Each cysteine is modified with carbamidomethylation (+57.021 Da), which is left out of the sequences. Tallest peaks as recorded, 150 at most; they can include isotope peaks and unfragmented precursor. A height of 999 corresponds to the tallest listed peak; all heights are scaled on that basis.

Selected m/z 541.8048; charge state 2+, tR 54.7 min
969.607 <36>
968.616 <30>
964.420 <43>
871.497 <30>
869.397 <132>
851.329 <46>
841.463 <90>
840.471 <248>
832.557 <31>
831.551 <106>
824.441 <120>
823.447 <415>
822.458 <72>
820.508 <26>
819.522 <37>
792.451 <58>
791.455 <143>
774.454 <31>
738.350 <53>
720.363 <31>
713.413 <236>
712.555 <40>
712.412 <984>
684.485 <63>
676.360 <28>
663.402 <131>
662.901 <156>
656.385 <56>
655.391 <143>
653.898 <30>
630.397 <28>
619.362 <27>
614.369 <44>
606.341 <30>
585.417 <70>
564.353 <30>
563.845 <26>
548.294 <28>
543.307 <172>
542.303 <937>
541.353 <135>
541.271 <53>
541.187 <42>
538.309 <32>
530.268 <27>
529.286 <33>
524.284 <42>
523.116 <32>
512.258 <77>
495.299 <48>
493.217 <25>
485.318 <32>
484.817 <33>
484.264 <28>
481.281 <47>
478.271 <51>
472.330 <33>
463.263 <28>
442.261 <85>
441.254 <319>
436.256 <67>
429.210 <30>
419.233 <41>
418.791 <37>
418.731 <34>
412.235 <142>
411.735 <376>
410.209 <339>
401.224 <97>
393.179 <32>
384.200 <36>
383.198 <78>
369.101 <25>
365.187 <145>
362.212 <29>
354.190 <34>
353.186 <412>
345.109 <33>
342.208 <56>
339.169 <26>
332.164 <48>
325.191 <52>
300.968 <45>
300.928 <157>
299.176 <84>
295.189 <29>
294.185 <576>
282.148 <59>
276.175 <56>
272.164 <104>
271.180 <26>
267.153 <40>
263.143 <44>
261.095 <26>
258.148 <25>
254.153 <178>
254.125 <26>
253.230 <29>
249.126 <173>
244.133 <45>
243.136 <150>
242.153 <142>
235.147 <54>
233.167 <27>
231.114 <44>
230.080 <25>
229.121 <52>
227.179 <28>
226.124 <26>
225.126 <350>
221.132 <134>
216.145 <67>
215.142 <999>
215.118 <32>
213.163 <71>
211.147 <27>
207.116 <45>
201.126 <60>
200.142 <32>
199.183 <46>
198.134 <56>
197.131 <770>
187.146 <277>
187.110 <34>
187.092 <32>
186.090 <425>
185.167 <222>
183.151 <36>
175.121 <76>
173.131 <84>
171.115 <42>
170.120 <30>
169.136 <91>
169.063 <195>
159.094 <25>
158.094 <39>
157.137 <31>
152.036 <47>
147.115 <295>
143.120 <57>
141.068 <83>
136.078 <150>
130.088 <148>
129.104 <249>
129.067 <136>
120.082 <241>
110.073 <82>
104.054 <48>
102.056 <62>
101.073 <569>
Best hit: ELQGITFFK 99%
Modifications: none; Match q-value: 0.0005; Protein match: Lipoprotein (RAK27_10990, A0AAW9JR54); Residues: 272-280
Annotation: 101.073 is imm. Q, 102.056 is a1, 120.082 is imm. F, 129.104 is y1-H2O, 130.088 is y1-NH3, 143.120 is internal GI-CO, 147.115 is y1, 171.115 is internal GI, 215.142 is a2, 216.145 is a2 isotope, 221.132 is internal TF-CO, 225.126 is b2-H2O, 231.114 is internal TF-H2O, 242.153 is internal LQ, 243.136 is b2, 249.126 is internal TF, 254.153 is internal GIT-H2O, 263.143 is y4-NH3++, 272.164 is internal GIT, 276.175 is y2-H2O, 294.185 is y2, 295.189 is y2 isotope, 353.186 is b3-H2O, 354.190 is b3-H2O isotope, 362.212 is internal ITF, 410.209 is b4-H2O, 411.735 is y7-H2O++, 412.235 is y7-H2O++ isotope, 419.233 is internal GITF, 441.254 is y3, 442.261 is y3 isotope, 524.284 is b5-NH3, 655.391 is y5, 712.412 is y6, 713.413 is y6 isotope, 822.458 is y7-H2O, 823.447 is y7-NH3, 840.471 is y7
Apparently also in the isolation window: GQLPTASHFVIILAR/3 at m/z 541.66, with 175.121 is y1, 186.090 is b2, 299.176 is b3, 472.330 is y4, 585.417 is y5, 684.485 is y6, 831.551 is y7, 968.616 is y8

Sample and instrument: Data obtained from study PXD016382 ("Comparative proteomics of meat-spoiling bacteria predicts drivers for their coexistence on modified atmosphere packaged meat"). Sample details: material: bacterial cells; medium: meat simulation medium; time: exponential growth phase. Protease: trypsin. MS/MS on Q Exactive HF-X, fragmentation by HCD.